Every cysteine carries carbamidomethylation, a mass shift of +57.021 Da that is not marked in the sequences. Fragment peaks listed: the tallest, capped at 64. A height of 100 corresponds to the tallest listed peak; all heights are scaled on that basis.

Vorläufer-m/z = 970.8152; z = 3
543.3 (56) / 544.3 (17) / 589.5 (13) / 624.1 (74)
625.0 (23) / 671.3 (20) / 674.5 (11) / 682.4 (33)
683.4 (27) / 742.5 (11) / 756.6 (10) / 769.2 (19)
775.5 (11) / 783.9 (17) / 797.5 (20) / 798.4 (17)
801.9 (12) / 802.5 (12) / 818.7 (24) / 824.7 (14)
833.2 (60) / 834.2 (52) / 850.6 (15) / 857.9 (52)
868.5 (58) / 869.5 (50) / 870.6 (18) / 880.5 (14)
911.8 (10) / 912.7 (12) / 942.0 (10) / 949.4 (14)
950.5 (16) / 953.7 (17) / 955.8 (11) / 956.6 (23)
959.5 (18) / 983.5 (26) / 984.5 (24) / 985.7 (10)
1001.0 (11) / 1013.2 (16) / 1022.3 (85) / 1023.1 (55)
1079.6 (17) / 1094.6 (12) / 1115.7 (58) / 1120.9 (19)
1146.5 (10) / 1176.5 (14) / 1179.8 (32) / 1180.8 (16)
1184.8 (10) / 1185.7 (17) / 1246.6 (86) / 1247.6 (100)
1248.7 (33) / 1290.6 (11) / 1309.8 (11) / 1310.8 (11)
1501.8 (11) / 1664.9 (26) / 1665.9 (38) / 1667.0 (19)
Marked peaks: 543.3 y5 | 544.3 y5 isotope | 624.1 y11(2+) | 671.3 y6 | 682.4 b6 | 801.9 y14(2+) | 833.2 b15(2+) | 868.5 b8 | 949.4 y8 | 983.5 b9 | 1022.3 y18(2+) | 1179.8 y21(2+) | 1184.8 b21(2+) | 1246.6 y11 | 1309.8 b12 | 1310.8 b12 isotope | 1664.9 b15
Sequence: INDPIESVDPTQQQVPAEMFQPLTGR
P(correct): 90%
Alternative assignments: nothing close
PTMs: none | Molecular formula: C126H200N34O43S | Precursor error: +0.3 ppm | Intensity explained: 38% | Bonds covered: 9 of 25 | Observed mass: 2909.424 Da | Stretches of unproven order: I1-I5, S7-V8, P10-Q12, Q13-V15, P16-E18, M19-F20, P22-R26

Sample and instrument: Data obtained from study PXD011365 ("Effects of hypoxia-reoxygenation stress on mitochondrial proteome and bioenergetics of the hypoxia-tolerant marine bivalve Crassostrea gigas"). Species sampled: Magallana gigas. Experimental condition: material: gill mitochondria; extract: phosphoprotein-enriched mitochondrial proteins. Digestion: trypsin. Fragment tolerance: 0.5 m/z.